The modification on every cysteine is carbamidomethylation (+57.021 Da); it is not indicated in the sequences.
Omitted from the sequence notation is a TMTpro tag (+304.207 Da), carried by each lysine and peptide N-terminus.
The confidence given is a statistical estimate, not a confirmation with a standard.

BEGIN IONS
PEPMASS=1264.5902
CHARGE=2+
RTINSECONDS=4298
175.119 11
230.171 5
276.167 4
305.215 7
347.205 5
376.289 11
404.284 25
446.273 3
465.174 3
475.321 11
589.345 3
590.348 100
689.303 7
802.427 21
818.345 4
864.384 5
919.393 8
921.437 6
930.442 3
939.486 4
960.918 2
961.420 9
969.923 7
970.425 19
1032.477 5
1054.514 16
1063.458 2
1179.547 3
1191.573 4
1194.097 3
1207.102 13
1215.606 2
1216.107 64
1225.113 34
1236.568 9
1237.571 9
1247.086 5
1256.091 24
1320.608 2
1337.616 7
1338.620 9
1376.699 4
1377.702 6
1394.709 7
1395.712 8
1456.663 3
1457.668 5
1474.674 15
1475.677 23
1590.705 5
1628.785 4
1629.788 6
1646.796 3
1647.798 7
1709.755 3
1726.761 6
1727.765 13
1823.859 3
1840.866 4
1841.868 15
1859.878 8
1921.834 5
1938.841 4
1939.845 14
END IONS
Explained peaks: 590.35 b3; 404.28 b1; 1256.09 p-17^2+; 1475.68 y12 isotope; 802.43 b5; 1054.51 b7; 1474.67 y12; 475.32 b2; 175.12 y1; 376.29 a1; 1237.57 y10 isotope; 961.42 y16-17^2+; 1236.57 y10; 1338.62 y11 isotope; 919.39 y7; 689.30 y5; 305.22 cleaved tag; 969.92 y16^2+; 1337.62 y11; 1726.76 y14; 347.21 y3; 1032.48 y8; 1457.67 y12-18 isotope; 939.49 b6; 1938.84 y16; 276.17 y2; 818.35 y6; 1191.57 b8; 446.27 y4; 465.17 int. DPDH; 1179.55 y9; 1456.66 y12-18; 1215.61 p-98^2+; 960.92 y16-18^2+
Possible peptides:
1. VADPDHDHTGFLTEY(ph)VATR, probability 99%
PTMs: phosphorylation on Y15 | Molecular formula: C102[13C]7H164N27[15N]2O38P | Error: -1.8 ppm | Cleavages seen: 17 of 18 | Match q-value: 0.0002 | Source protein: Mitogen-activated protein kinase 1 (MAPK1, P28482) | Residues: 173-191 | Organism: Homo sapiens | Observed mass: 2527.166 Da

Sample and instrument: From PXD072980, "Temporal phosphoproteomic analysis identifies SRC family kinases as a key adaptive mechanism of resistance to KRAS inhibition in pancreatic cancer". Sample organism: Homo sapiens. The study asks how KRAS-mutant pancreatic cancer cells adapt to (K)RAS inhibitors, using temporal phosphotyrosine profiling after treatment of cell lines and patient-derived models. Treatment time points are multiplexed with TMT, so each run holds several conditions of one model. Recorded for this sample: material: pancreatic cancer cells. The protein sample was treated with trypsin for digestion. Note that the data were acquired on Orbitrap Exploris 480 with HCD fragmentation.